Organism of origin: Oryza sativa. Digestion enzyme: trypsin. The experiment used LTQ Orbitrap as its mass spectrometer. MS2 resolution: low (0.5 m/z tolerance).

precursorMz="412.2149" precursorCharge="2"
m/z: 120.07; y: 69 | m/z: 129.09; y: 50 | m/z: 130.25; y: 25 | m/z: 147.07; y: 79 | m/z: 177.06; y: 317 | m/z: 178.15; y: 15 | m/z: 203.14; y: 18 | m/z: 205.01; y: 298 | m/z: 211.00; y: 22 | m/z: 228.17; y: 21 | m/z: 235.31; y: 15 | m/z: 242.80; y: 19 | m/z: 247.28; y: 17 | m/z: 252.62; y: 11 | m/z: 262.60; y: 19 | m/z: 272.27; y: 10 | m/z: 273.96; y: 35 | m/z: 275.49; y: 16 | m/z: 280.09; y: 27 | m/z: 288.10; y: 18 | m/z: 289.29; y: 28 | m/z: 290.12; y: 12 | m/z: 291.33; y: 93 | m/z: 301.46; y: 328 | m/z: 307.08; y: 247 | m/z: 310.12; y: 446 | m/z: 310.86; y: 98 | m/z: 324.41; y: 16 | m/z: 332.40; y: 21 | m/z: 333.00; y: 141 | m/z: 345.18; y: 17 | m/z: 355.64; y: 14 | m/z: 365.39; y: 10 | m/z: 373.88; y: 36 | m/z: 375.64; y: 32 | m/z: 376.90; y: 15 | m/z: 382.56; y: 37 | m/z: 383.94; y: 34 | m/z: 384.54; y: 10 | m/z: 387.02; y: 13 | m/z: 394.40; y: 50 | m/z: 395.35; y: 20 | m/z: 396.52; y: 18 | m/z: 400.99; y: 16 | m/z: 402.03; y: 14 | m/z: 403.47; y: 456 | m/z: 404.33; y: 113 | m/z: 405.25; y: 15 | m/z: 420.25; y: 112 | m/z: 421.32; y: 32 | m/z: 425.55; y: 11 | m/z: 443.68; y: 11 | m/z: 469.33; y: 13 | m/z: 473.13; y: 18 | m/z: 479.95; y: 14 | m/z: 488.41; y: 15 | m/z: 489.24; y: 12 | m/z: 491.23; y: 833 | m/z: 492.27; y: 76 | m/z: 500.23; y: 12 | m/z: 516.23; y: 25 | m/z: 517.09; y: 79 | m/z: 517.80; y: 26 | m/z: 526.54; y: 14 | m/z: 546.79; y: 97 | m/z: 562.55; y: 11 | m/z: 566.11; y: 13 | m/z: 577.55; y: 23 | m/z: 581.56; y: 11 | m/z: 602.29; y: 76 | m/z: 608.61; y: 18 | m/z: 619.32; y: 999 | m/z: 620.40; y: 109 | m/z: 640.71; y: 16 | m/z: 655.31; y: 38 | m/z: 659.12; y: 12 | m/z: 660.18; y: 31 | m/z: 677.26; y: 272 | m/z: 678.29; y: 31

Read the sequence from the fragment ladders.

For the precursor at m/z 412.2149 in charge state 2+, the neutral mass is 822.415 Da.

y ladder (C-terminus first), start = water + proton (19.018):
y1 147.07: +128.05 = K/Q
y2 307.08: +160.01 = C(+57.02)
y3 420.25: +113.17 = L/I
y4 491.23: +70.98 = A
y5 619.32: +128.09 = K/Q
What remains between the final y ion and the whole peptide (MH+)? 204.10 = a gap that fits F + G, or G + M(+15.99) (order open)

From a start of one proton (1.007), the b ions read from the N-terminal end:
b2 205.01: +204.00 = a gap that fits F + G, or G + M(+15.99) (order open)
b3 333.00: +127.99 = K/Q
b5 517.09: +184.09 = a gap that fits A + L/I, or P + S (order open)
b6 677.26: +160.17 = C(+57.02)
From the final b ion to the full peptide (MH+, water subtracted): 128.15 = K/Q

Reading, N- to C-terminus: [204.00 Da](K/Q)ALC(+57.02)(K/Q) (unresolved stretches are given as masses). Each L may be isoleucine.

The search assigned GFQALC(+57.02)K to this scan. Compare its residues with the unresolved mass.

- GF: calculated 204.090, observed 204.00
Total: 822.406 Da calculated, 822.415 Da from the precursor.

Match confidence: very high
Annotation: 619.32 (y5); 491.23 (y4); 403.47 (precursor-H2O(2+)); 310.12 (y5(2+)); 177.06 (a2); 205.01 (b2); 677.26 (b6); 307.08 (y2); 333.00 (b3); 420.25 (y3); 620.40 (y5 isotope); 147.07 (y1); 517.09 (b5); 492.27 (y4 isotope); 602.29 (y5-NH3); 120.07 (Imm-F); 129.09 (y1-H2O); 421.32 (y3 isotope); 678.29 (b6 isotope); 660.18 (b6-NH3)